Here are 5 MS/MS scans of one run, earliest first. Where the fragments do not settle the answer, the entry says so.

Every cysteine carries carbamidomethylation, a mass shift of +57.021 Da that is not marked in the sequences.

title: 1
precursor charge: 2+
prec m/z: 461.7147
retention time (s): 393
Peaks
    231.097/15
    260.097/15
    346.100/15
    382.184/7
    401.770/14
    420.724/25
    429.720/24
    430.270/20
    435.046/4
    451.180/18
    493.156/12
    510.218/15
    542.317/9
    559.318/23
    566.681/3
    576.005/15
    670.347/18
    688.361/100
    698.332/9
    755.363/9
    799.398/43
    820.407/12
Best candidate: SM(+15.99)EEVVGR
Confidence: 0.90
Protein: Aldehyde dehydrogenase, mitochondrial (ALDH2, P20000)
Location: 432-439
Organism: Bos taurus
Observed mass: 921.415 Da
Residues the ladder does not order: S1-M2, V5-R8
Assignments: {"b3-H2O": 346.10, "precursor-CH4SO++": 429.72, "y4": 430.27, "b4": 493.16, "y5": 559.32, "y6-H2O": 670.35, "y6": 688.36}

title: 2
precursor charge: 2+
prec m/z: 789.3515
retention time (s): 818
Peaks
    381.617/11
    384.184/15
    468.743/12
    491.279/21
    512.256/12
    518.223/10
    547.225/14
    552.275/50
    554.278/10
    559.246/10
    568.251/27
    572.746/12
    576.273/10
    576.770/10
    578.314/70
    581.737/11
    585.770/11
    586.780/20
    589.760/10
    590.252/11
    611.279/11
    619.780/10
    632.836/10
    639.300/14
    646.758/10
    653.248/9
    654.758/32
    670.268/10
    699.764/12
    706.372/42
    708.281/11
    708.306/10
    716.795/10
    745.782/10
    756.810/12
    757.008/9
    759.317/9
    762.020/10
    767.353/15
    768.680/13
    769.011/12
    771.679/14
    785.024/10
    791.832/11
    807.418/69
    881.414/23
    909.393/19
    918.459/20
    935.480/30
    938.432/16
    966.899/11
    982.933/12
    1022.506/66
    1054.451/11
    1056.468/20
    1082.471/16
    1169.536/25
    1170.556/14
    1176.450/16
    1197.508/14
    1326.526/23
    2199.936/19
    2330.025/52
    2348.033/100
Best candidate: no reliable match
Observed mass: 1576.688 Da

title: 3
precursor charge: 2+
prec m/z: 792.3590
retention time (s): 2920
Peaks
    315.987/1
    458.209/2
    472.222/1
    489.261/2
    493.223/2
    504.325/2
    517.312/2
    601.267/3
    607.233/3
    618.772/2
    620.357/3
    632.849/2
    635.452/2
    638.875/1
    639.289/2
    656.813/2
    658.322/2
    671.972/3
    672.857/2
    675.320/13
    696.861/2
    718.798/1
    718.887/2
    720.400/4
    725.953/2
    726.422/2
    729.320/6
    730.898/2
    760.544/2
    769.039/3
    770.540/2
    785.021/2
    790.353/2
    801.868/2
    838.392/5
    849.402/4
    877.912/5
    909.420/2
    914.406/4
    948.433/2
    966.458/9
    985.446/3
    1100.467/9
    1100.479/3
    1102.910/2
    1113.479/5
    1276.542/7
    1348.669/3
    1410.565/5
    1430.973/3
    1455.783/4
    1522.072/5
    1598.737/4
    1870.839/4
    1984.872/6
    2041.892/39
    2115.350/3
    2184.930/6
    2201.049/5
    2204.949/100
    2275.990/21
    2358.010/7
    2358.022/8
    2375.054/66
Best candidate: none found
Observed mass: 1582.703 Da

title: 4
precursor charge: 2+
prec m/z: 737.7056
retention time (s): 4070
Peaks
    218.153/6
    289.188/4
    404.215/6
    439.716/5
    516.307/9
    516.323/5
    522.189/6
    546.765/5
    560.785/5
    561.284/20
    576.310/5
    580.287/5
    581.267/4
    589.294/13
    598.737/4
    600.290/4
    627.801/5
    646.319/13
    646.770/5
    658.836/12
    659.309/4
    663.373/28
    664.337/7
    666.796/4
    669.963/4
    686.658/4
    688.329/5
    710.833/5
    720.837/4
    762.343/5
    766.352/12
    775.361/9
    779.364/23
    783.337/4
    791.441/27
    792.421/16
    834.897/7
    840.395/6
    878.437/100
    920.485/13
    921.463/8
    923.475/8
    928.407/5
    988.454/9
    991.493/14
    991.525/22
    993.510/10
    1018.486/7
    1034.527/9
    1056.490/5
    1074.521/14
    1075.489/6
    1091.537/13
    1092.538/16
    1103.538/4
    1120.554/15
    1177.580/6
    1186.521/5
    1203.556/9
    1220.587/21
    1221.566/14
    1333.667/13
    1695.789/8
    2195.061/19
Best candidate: no peptide assigned
Observed mass: 1473.397 Da
A peptide near this m/z would explain some peaks: LGEHNIDVLEGNEQFINAAK, 3+, precursor 737.71. Ions: y3 289.19, b6 664.34, b7 779.36, y7 791.44, b8 878.44, y8 920.49, b9 991.53, y9 1034.53, b11 1177.58, y11 1220.59, y12 1333.67, b15 1695.79

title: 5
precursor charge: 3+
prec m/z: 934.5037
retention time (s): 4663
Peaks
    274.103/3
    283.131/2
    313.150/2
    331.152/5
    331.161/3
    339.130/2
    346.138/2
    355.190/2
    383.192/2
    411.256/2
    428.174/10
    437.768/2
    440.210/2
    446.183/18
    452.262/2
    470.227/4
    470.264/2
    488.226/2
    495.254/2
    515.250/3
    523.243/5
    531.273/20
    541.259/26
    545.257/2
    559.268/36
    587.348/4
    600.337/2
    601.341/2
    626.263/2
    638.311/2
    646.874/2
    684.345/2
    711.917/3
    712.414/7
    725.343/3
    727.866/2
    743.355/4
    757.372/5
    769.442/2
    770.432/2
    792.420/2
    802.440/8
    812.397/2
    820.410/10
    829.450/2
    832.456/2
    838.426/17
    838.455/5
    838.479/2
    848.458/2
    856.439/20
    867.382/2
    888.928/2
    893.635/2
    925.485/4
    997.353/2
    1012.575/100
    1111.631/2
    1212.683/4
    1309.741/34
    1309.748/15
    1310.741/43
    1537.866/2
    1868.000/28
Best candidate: no reliable match
Observed mass: 2800.489 Da
A peptide near this m/z would explain some peaks: TASADLPTVPLGSAVEAIR, 2+, precursor 934.50. Ions: b4 331.16, b6 559.27, y5 587.35, b8 757.37, y8 802.44, b9 856.44, y10 1012.58, y13 1309.75, y15 1537.87

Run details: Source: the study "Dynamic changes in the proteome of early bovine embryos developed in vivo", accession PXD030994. The sample material stems from Bos taurus. The study follows proteome changes across preimplantation development of bovine embryos produced in vivo in superovulated, inseminated donor cows. Pools of embryos at successive stages (8-12 cell, morula, compact morula, blastocyst in these runs) were compared by label-free spectral counting, with pairwise comparisons between consecutive stages. enzyme=trypsin. Instrument = timsTOF Pro.